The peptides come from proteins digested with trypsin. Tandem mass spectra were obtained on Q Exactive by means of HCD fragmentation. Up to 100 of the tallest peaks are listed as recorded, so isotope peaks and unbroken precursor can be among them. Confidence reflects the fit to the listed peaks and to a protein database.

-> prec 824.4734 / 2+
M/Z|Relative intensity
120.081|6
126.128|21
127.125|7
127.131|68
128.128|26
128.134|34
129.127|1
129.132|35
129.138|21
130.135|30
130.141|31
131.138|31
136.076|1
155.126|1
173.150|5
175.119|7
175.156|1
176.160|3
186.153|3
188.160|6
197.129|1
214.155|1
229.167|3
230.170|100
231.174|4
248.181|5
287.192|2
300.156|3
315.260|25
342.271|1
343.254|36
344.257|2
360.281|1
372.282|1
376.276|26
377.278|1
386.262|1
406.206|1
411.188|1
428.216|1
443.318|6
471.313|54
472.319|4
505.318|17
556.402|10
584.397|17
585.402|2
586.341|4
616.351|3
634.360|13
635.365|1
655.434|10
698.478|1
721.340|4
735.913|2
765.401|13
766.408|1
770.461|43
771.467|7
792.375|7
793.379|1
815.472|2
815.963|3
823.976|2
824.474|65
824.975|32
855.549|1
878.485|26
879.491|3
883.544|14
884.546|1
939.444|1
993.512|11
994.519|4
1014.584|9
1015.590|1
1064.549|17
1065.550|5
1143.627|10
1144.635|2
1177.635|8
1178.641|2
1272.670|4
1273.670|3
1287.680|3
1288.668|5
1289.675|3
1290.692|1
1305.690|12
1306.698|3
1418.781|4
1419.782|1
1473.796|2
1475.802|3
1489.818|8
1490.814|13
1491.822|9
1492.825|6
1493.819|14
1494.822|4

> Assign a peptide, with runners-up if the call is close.
(tmt)-IQIADLMEEK(tmt)
Confidence: 0.99

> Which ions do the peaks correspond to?
230.170,cleaved tag
127.131,reporter
824.474,precursor^2+
471.313,b2
770.461,b5
343.254,b1
129.132,reporter
128.134,reporter
824.975,precursor^2+ iso1
130.141,reporter
131.138,reporter
130.135,reporter
128.128,reporter
376.276,y1
878.485,y5
315.260,a1
126.128,reporter
129.138,reporter
1064.549,y7
584.397,b3
505.318,y2
883.544,b6
765.401,y4
634.360,y3
1305.690,y9
993.512,y6
556.402,a3
655.434,b4
1143.627,b8
1014.584,b7
1177.635,y8
127.125,reporter
771.467,b5 iso1
443.318,a2
1065.550,y7 iso1
1288.668,y9-NH3
1272.670,b9
472.319,b2 iso1
231.174,cleaved tag iso1
994.519,y6 iso1
879.491,y5 iso1
1289.675,y9-NH3 iso1
1306.698,y9 iso1
1273.670,b9 iso1
1287.680,y9-H2O
815.963,precursor-NH3^2+
300.156,int(IAD)
616.351,y3-H2O
585.402,b3 iso1
815.472,precursor-H2O^2+
1178.641,y8 iso1
1144.635,b8 iso1
344.257,b1 iso1
377.278,y1 iso1
635.365,y3 iso1
1015.590,b7 iso1
428.216,int(QIAD)
884.546,b6 iso1
855.549,a6
129.127,reporter
766.408,y4 iso1

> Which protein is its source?
Pyrin and HIN domain-containing protein 1 (PYHIN1, Q6K0P9), residues 46 to 55; number of other genes with the same peptide: 1.

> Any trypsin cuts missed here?
No site was missed.